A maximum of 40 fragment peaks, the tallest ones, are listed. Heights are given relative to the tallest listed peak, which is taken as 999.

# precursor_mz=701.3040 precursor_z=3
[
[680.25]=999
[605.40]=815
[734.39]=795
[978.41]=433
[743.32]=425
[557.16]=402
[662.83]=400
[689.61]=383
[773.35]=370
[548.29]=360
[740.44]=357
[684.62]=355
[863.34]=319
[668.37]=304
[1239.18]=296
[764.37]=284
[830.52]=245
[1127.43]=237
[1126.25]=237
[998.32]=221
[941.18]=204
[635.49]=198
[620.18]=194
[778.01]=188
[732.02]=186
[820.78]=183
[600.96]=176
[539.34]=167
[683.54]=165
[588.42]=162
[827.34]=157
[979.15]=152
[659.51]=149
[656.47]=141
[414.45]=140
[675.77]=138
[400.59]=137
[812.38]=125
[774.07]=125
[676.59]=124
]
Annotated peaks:
y(5)+	548.29
y(6)+	605.40
y(7)+	734.39
y(8)+	863.34
y(12)++	680.25
y(13)++	773.35
b(5)+	557.16
b(6)+	743.32
b(9)+	1126.25
b(10)++	620.18
b(11)++	684.62
b(13)++	778.01
b(17)++	978.41
y(13)-H2O++	764.37
y(14)-H2O++	820.78
b(5)-H2O+	539.34
b(7)-NH3+	827.34
b(11)-H2O++	675.77
b(12)-H2O++	740.44
precursor-H3PO4+++	668.37
Possible sequences:
1. DNLTLWTS[+79.9663]DLEEGGEQSK, 55%
2. DNLTLWT[+79.9663]SDLEEGGEQSK, 35%
Measured neutral mass: 2100.890 Da

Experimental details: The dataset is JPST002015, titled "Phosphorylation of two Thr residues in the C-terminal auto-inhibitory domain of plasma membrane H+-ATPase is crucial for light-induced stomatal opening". The sample analysed here came from Arabidopsis thaliana. Sample details: material: guard cell protoplasts; extract: phosphopeptides (HAMMOC enrichment). The sample was digested using trypsin. Instrument | LTQ Orbitrap. Fragments were measured at unit resolution, so match them within 0.5 m/z.